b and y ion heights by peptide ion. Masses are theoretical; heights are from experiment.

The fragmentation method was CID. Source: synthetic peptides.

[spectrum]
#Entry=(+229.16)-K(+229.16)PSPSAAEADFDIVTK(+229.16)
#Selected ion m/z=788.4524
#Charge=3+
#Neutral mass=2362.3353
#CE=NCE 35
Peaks
376.276|12 [y1]
386.260|2 [b3++]
476.289|2 [y6++]
477.323|32 [y2]
478.302|9 [b5++]
513.821|9 [b6++]
549.340|14 [b7++]
576.392|41 [y3]
587.428|13 [b1]
613.861|30 [b8++]
649.379|19 [b9++]
689.476|25 [y4]
706.893|72 [b10++]
771.513|4 [b3]
780.427|2 [b11++]
804.503|19 [y5]
837.941|100 [b12++]
888.964|2 [y15++]
894.483|42 [b13++]
944.017|46 [b14++]
951.571|19 [y6]
955.598|2 [b5]
994.541|13 [b15++]
1026.635|3 [b6]
1066.598|14 [y7]
1097.672|3 [b7]
1137.635|8 [y8]
1226.714|2 [b8]
1266.678|3 [y9]
1297.752|1 [b9]
1337.715|1 [y10]
1412.779|2 [b10]

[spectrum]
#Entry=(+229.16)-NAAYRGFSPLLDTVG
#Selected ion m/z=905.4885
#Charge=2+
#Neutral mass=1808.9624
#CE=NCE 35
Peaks
344.213|1 [b1]
415.250|1 [b2]
486.287|2 [b3]
548.790|1 [b8++]
653.859|6 [b10++]
710.401|14 [b11++]
714.403|2 [y7]
767.914|100 [b12++]
805.452|2 [b5]
818.438|39 [b13++]
867.972|26 [b14++]
1009.542|3 [b7]
1096.574|6 [b8]
1306.711|3 [b10]
1324.690|1 [y12]
1395.727|2 [y13]
1419.795|2 [b11]
1466.764|1 [y14]
1534.822|2 [b12]

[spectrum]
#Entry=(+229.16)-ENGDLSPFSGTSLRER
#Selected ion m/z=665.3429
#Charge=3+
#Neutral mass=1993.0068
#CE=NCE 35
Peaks
230.635|7 [y3++]
287.177|2 [y4++]
304.162|4 [y2]
330.693|1 [y5++]
359.213|7 [b1]
381.217|2 [y6++]
409.728|1 [y7++]
453.244|7 [y8++]
460.263|2 [y3]
473.256|5 [b2]
526.778|3 [y9++]
530.277|4 [b3]
573.347|6 [y4]
575.304|32 [y10++]
618.820|11 [y11++]
645.304|100 [b4]
675.362|75 [y12++]
732.876|4 [y13++]
758.388|19 [b5]
761.426|9 [y6]
818.448|25 [y7]
845.420|54 [b6]
845.934|24 [b14++]
905.480|5 [y8]
910.455|49 [b15++]
1052.548|1 [y9]
1089.541|5 [b8]
1149.601|3 [y10]
1176.573|3 [b9]
1233.595|1 [b10]

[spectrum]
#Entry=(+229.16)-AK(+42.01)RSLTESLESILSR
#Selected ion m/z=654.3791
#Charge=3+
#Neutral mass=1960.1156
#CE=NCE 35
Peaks
244.663|4 [y4++]
262.151|3 [y2]
301.207|4 [b1]
314.211|11 [b3++]
357.727|5 [b4++]
375.235|9 [y3]
414.269|4 [b5++]
464.793|7 [b6++]
471.313|9 [b2]
488.319|9 [y4]
529.314|46 [b7++]
572.830|29 [b8++]
575.351|49 [y5]
627.414|4 [b3]
629.372|24 [b9++]
693.893|61 [b10++]
704.394|28 [y6]
714.446|3 [b4]
737.409|81 [b11++]
745.912|3 [y13++]
793.951|43 [b12++]
817.478|15 [y7]
827.530|1 [b5]
830.965|6 [y14++]
850.493|29 [b13++]
894.009|20 [b14++]
904.510|100 [y8]
928.578|1 [b6]
1033.552|11 [y9]
1057.620|2 [b7]
1134.600|7 [y10]
1144.652|2 [b8]
1247.684|3 [y11]
1334.716|5 [y12]
1386.779|1 [b10]
1473.811|1 [b11]

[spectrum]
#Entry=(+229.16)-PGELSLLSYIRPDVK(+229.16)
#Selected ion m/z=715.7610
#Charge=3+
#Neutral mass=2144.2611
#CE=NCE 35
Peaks
344.216|3 [y4++]
376.276|24 [y1]
384.244|1 [b2]
422.266|1 [y5++]
475.344|47 [y2]
478.808|1 [y6++]
513.287|15 [b3]
560.340|4 [y7++]
590.371|4 [y3]
603.856|9 [y8++]
626.371|10 [b4]
660.398|13 [y9++]
687.424|45 [y4]
729.930|6 [b11++]
760.456|10 [y11++]
778.456|3 [b12++]
816.998|20 [y12++]
826.487|11 [b6]
835.969|100 [b13++]
843.525|3 [y5]
881.519|5 [y13++]
885.504|8 [b14++]
910.030|3 [y14++]
939.571|6 [b7]
956.609|1 [y6]
1026.603|4 [b8]
1189.667|2 [b9]
1206.704|2 [y8]
1302.751|3 [b10]
1319.788|1 [y9]